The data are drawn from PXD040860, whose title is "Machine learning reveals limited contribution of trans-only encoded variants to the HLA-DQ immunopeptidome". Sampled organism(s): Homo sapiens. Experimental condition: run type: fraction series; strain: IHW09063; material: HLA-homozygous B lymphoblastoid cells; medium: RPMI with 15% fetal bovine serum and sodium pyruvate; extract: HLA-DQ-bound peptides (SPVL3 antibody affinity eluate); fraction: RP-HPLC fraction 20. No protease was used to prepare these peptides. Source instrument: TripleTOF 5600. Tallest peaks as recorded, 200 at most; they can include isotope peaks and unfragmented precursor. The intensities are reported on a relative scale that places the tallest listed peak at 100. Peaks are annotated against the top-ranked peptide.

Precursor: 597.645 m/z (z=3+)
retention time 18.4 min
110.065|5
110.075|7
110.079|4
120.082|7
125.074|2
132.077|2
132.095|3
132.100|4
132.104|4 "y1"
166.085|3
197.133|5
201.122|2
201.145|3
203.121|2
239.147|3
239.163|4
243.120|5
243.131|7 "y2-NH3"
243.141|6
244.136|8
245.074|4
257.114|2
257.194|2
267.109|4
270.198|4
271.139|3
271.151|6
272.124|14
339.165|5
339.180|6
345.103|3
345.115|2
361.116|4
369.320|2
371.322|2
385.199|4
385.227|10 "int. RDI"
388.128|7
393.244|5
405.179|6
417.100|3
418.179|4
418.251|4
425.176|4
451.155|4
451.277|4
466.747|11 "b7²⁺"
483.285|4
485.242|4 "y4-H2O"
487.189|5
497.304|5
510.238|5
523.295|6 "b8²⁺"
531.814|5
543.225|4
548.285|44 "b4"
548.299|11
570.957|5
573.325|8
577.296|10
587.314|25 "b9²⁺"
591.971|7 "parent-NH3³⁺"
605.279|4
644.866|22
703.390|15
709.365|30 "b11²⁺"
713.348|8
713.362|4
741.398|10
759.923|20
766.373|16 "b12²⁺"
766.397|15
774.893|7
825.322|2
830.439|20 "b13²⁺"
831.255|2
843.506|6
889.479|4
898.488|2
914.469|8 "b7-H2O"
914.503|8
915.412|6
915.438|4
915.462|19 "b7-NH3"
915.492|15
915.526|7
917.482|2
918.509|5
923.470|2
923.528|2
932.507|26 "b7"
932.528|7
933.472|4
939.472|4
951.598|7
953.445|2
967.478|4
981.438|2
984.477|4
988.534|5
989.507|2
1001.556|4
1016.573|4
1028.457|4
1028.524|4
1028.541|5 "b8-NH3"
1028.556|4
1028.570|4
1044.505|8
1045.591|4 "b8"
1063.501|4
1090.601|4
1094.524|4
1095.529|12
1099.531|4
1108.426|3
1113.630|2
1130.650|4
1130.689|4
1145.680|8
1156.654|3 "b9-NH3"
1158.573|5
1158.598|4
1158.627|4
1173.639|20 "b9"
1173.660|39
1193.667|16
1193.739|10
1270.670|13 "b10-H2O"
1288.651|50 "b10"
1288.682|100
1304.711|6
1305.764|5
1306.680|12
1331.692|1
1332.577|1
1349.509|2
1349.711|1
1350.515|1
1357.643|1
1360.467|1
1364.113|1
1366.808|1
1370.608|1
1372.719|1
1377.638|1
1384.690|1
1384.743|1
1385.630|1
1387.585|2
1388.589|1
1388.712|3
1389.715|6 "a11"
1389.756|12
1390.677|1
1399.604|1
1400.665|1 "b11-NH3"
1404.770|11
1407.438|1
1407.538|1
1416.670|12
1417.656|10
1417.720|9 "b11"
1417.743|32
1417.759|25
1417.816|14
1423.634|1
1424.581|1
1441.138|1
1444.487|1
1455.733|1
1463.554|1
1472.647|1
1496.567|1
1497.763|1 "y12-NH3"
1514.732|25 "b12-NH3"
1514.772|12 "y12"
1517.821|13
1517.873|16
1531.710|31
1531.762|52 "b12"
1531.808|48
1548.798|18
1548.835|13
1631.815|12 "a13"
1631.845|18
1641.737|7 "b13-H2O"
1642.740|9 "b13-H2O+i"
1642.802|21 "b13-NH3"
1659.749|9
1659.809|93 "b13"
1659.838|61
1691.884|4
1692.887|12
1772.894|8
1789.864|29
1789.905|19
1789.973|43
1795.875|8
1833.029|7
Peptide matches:
* LYRDIRDIQDENQL - 99%
Modifications: none
Explained intensity: 32%
Backbone bonds with an ion: 9 of 13
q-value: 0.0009
Organism: Homo sapiens
Precursor neutral mass: 1789.913 Da
Probably co-isolated: DGVLVSTQDSRIKQLE, charge 3, m/z 596.66; its peaks: 272.12 b3, 915.44 b9, 988.53 y8, 1158.57 b11